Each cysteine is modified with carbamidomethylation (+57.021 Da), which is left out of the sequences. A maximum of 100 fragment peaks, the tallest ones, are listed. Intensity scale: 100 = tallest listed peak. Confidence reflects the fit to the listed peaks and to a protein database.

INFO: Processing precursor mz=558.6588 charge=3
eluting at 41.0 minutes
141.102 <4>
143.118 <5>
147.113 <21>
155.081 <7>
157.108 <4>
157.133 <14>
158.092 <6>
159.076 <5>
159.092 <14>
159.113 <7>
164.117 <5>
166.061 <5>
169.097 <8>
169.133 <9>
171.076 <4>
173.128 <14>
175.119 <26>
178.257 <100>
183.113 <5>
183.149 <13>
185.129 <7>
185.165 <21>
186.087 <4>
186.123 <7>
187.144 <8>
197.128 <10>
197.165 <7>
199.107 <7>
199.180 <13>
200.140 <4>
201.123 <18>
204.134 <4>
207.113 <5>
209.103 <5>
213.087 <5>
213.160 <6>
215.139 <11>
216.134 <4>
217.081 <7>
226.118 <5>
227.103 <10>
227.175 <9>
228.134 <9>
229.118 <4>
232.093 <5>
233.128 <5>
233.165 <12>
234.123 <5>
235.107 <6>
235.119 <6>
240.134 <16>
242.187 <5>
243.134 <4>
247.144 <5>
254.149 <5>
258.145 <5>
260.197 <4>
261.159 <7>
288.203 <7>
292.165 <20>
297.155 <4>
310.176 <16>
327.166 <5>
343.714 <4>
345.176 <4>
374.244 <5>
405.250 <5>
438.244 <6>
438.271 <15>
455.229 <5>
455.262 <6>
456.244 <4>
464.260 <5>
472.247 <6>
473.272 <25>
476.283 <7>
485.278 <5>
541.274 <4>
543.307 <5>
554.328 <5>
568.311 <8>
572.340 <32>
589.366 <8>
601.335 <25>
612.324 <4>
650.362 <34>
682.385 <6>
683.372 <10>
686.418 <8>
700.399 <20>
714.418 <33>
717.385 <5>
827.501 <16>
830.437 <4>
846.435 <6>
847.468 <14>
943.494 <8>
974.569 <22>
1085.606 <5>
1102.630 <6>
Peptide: KSGSLVQFLLYKYK (99%)
Mass error: -0.4 ppm; Intensity explained: 38%; Bond coverage: 10 of 13; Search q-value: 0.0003; Measured neutral mass: 1672.955 Da
Fragment matches: 147.11 (y1 +K); 310.18 (y2 +Y); 438.27 (y3 +K); 601.34 (y4 +Y); 714.42 (y5 +L); 827.50 (y6 +L); 974.57 (y7 +F); 1102.63 (y8 +Q); 216.13 (b2 +KS); 473.27 (b5 +GSL); 572.34 (b6 +V); 700.40 (b7 +Q); 847.47 (b8 +F); 292.17 (y2-H2O); 1085.61 (y8-NH3); 543.31 (y8-NH3++); 199.11 (b2-NH3); 455.26 (b5-H2O); 456.24 (b5-NH3); 228.13 (b5-H2O++); 554.33 (b6-H2O); 682.39 (b7-H2O); 683.37 (b7-NH3); 830.44 (b8-NH3); 232.09 (internal SGS); 240.13 (internal GSL-H2O); 258.15 (internal GSL); 345.18 (internal SGSL); 374.24 (internal FLL); 405.25 (internal LYK); 455.23 (internal YKY); 568.31 (internal LYKY)

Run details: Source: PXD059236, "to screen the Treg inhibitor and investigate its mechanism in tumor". The biological source of the sample is Homo sapiens. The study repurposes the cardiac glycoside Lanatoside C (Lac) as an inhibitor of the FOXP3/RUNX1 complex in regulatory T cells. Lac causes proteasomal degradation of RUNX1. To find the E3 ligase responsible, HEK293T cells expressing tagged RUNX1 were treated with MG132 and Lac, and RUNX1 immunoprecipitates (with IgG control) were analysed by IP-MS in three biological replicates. Sample conditions: strain: HEK293T expressing RUNX1-Clu-Myc; genotype: overexpression of RUNX1-Clu-Myc; treatment: MG132 then Lanatoside C; dose: MG132 5 µM; time: MG132 1 h, then Lanatoside C 6 h. The peptides result from digestion with trypsin. Acquisition details: instrument Orbitrap Fusion Lumos, fragmentation HCD.